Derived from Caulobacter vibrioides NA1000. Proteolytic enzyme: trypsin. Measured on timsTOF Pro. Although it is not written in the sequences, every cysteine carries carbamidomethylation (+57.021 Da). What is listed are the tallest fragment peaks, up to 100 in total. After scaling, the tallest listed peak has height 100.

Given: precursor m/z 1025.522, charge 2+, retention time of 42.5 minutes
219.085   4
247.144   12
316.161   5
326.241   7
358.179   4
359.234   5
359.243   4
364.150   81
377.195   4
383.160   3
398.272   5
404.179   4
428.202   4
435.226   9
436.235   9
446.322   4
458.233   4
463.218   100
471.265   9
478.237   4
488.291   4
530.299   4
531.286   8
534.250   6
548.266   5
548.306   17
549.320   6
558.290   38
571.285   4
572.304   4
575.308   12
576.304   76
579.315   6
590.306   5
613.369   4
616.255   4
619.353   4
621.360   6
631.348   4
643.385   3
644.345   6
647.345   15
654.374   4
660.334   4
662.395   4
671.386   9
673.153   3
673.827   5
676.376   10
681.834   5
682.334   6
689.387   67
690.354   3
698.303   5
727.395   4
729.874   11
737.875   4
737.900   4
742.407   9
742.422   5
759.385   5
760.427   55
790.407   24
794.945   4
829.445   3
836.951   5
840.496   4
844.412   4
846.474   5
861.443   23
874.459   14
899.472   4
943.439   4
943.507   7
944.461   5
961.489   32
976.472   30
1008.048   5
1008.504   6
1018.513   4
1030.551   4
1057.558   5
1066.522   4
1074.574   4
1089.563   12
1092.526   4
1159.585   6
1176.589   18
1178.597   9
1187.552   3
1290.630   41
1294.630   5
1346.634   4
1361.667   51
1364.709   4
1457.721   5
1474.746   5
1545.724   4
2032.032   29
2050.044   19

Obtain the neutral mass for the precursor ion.
2049.029 Da, i.e. (m/z − 1.00728) × 2.

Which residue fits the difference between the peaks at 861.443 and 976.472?
The residue matching the gap of 115.029 is aspartate (D), residue mass 115.027.

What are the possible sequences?
#1 SEFVILANSLDANTSEAIR, 99%

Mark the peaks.
internal FV = 247.144, y3 = 359.243, b3 = 364.150, a4 = 435.226, b4 = 463.218, y4-NH3 = 471.265, y4 = 488.291, a5 = 548.306, b5-H2O = 558.290, y5 = 575.308, b5 = 576.304, b6-H2O = 671.386, b6 = 689.387, y14^2+ = 737.875, b7-H2O = 742.407, b7 = 760.427, y7 = 790.407, y8-NH3 = 844.412, a8 = 846.474, y8 = 861.443, b8 = 874.459, b9-NH3 = 944.461, b9 = 961.489, y9 = 976.472, b10-NH3 = 1057.558, b10 = 1074.574, y10 = 1089.563, y11 = 1176.589, y12 = 1290.630, y13 = 1361.667, b14-H2O = 1457.721, y14 = 1474.746, b15-NH3 = 1545.724, precursor = 2050.044

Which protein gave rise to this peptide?
Conserved hypothetical membrane protein (CCNA_01724, A0A0H3C8N5), residues 185 to 203.

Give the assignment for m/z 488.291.
m/z 488.291 is identified as y4, representing the last 4 residues (EAIR), charge 1+.

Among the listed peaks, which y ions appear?
y3, y4, y5, y7, y8, y9, y10, y11, y12, y13 and y14.

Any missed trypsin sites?
No missed sites.